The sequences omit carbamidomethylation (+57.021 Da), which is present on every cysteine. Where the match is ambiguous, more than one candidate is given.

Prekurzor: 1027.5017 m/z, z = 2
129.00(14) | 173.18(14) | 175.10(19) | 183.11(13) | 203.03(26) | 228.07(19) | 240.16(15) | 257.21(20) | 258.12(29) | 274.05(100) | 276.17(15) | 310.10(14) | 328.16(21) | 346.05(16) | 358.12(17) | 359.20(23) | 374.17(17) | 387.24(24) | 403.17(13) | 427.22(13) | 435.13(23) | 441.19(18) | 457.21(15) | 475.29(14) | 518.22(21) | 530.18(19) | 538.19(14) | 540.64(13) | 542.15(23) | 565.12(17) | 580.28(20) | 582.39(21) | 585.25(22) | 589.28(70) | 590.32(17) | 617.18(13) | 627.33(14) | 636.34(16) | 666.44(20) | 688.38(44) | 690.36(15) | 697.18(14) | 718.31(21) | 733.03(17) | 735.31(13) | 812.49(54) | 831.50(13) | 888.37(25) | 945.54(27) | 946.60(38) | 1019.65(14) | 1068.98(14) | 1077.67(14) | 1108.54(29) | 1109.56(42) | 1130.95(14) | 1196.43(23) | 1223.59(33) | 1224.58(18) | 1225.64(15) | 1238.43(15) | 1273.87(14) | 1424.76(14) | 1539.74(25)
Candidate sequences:
  SDALEDTVDYGSIVNTVQK (very strong, 99%)
PTMs: none | Mass error: +1.8 ppm | Intensity explained: 42% | Backbone bonds with an ion: 11 of 18 | Protein match: 7,8-dihydroneopterin aldolase (Tery_0687, Q118F0) | Position in protein: 44-62 | Taxon: Trichodesmium erythraeum | Precursor neutral mass: 2052.989 Da
Peak identities: 175.10 is a2, 203.03 is b2, 257.21 is y2-H2O, 258.12 is y2-NH3, 274.05 is b3, 359.20 is a4, 374.17 is y3, 387.24 is b4, 457.21 is y4-H2O, 475.29 is y4, 589.28 is y5, 590.32 is y5 M+1, 688.38 is y6, 888.37 is y8, 945.54 is y9, 1108.54 is y10, 1109.56 is b10, 1223.59 is y11, 1224.58 is y11 M+1

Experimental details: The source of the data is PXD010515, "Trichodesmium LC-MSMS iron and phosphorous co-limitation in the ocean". The sample comes from Trichodesmium erythraeum IMS101. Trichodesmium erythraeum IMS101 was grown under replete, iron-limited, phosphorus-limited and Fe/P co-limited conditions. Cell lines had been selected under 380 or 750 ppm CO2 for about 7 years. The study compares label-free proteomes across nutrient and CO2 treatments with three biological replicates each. enzyme=trypsin. Instrument used: Orbitrap Fusion. Fragment tolerance: 0.5 m/z.